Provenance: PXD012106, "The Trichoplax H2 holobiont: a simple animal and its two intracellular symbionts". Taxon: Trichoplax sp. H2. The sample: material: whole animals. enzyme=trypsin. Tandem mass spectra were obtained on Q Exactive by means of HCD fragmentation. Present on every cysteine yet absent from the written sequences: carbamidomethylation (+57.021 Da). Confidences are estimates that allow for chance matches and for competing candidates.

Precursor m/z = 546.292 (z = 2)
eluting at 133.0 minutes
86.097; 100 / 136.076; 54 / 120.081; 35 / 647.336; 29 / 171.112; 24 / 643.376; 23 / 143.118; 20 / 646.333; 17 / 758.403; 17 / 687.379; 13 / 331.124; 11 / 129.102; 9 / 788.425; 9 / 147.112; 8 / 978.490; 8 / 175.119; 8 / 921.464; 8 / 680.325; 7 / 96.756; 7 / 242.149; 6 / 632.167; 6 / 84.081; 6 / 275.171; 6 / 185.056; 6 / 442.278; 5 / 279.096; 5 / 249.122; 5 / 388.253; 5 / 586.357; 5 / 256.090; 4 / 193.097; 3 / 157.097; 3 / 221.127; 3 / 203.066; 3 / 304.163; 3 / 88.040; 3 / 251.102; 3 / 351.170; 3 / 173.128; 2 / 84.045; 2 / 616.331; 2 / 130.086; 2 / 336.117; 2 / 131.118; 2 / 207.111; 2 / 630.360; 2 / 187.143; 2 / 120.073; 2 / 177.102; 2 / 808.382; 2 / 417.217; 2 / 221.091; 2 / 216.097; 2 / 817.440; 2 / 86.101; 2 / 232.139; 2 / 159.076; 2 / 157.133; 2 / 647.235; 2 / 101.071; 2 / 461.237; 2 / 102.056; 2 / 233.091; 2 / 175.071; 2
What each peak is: 147.112 y_1, 275.171 y_3, 388.253 y_4, 586.357 y_6, 643.376 y_7, 758.403 y_8, 921.464 y_9, 461.237 y_9(2+), 978.490 y_10, 171.112 b_2, 129.102 y_1-18, 130.086 y_1-17, 143.118 a_2, 193.097 internal-GY-28, 221.091 internal-GY, 242.149 internal-IGA, 251.102 internal-YD-28, 279.096 internal-YD, 336.117 internal-GYD, 84.081 imm. K-17, 86.097 imm. L/I, 88.040 imm. D, 136.076 imm. Y
Best match: LGYDGPTIGAK (secure)
Modifications: none | Backbone bonds with an ion: 8 of 10 | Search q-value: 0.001 | Neutral mass: 1090.569 Da | Residues whose order the peaks leave open: P6-T7, G9-A10